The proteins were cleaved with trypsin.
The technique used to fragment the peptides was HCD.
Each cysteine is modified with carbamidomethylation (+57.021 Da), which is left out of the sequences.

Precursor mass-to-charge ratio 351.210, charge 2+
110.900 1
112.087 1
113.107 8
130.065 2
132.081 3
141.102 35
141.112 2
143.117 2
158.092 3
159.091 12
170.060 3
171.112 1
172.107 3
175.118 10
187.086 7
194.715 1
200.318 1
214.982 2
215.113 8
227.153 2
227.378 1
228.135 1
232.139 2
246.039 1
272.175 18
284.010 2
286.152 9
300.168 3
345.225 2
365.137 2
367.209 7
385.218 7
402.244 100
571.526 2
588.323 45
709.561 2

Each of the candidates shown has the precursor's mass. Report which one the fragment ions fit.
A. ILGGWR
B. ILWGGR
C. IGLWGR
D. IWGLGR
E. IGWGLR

D, i.e. IWGLGR. Matched b and y ions: 2 for A, 3 for B, 4 for C, 6 for D and 4 for E.

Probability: 90%
Interpreted peaks: y4 402.244 | y5 588.323 | a2 272.175 | imm(W) 159.091 | y1 175.118 | y5-NH3^2+ 286.152 | y2-NH3 215.113 | y4-NH3 385.218 | y1-NH3 158.092 | b2 300.168 | y3 345.225 | y2 232.139 | int(GL-CO) 143.117 | int(GL) 171.112 | int(GLG) 228.135 | imm(R-NH3) 112.087